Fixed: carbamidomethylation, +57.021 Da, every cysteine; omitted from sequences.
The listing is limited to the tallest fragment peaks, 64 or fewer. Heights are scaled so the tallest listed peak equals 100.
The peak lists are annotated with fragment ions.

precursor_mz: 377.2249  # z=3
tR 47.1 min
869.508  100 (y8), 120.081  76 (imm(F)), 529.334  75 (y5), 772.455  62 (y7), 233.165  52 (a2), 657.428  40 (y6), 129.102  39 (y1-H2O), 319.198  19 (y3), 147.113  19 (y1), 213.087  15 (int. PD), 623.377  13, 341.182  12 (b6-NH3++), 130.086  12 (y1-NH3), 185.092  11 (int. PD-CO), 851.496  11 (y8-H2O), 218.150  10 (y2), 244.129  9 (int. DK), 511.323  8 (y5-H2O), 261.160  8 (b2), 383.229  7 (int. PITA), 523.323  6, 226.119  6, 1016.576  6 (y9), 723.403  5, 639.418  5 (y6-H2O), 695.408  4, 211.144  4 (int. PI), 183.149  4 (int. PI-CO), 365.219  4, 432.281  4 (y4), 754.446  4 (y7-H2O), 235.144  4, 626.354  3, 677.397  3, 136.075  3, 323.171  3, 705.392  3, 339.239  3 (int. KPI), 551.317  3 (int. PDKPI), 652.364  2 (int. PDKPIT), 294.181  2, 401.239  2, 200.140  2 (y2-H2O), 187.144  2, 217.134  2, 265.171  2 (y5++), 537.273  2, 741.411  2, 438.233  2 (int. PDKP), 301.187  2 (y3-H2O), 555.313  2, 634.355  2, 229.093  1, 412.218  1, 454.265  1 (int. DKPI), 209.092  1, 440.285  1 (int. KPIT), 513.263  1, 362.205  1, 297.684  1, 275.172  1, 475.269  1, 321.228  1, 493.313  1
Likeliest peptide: IFPDKPITAK
How sure: 0.99
Modified residues: none
Elemental formula: C54H88N12O14
Calculated monoisotopic mass: 1128.6543 Da
Precursor neutral mass: 1128.653 Da

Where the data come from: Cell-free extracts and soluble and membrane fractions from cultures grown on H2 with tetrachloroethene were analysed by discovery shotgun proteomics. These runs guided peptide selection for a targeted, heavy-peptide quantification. For digestion, trypsin was used. For these measurements the instrument was Orbitrap Exploris 480.